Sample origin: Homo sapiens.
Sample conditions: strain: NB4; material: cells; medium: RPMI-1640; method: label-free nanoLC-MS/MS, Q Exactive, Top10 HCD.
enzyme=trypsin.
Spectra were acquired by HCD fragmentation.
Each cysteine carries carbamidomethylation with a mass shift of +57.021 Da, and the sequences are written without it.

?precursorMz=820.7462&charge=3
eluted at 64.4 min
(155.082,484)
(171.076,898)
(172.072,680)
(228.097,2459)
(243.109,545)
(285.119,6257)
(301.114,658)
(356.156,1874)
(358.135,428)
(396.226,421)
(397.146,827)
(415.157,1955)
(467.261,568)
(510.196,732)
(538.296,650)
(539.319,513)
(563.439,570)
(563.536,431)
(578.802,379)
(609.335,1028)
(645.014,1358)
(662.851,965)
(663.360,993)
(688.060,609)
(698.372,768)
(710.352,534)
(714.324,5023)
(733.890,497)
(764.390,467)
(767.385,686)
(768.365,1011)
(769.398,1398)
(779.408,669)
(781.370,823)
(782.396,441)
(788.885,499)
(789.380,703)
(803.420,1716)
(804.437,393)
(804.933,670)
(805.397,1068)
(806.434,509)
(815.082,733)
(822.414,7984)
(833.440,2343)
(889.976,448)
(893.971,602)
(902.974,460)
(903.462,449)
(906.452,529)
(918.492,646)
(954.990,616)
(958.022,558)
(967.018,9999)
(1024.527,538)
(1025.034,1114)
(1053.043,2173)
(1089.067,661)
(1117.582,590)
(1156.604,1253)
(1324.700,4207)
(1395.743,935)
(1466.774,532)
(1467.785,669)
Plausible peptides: {"(+42.01)-AGGGAGDPGLGAAAAPAPETREHLFK": "99%"}
Chemical formula: C107H166N32O35; Matched intensity: 53%; Bond coverage: 14 of 25; Protein match: Ras-related protein Rab-32 (RAB32, Q13637); Position in protein: 2-27; Organism: Homo sapiens; Order not shown by the fragments: A1-G2, P16-A17, P18-K26
Ions assigned:
mz,ion
155.082,int. PG
171.076,b2
172.072,int. GGG
228.097,b3
243.109,int. GGGA
285.119,b4
301.114,int. GAGD
356.156,b5
396.226,int. PGLGA
467.261,int. PGLGAA
510.196,b7-H2O
578.802,y9 2+
662.851,y11 2+
698.372,y12 2+
733.890,y13 2+
804.933,y15 2+
833.440,y16 2+
889.976,y17 2+
918.492,y18 2+
967.018,y19 2+
1024.527,y20 2+
1025.034,y20 2+ 13C
1053.043,y21 2+
1156.604,y9
1324.700,y11
1395.743,y12
1466.774,y13
1467.785,y13 13C